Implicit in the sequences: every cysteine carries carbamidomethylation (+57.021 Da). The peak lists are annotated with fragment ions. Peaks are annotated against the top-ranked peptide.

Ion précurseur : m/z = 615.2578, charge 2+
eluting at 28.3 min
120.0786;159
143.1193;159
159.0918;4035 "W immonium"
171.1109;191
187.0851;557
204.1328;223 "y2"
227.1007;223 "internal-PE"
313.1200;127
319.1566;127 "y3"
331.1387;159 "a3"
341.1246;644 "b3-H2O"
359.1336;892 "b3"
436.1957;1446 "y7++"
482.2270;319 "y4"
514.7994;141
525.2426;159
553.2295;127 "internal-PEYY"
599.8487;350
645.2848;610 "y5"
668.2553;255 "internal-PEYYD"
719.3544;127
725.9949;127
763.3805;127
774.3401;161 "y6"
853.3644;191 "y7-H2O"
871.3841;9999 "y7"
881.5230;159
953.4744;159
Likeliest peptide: DGWPEYYDGK
Certainty: firm, 99%
Modified residues: none | Formula: C57H72N12O19 | Explained intensity: 88% | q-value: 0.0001 | Order not shown by the fragments: D1-W3, G9-K10

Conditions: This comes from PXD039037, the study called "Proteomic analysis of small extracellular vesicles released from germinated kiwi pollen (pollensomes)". Organism of origin: Actinidia chinensis. The digest was prepared with trypsin. The measurements were made on TripleTOF 6600.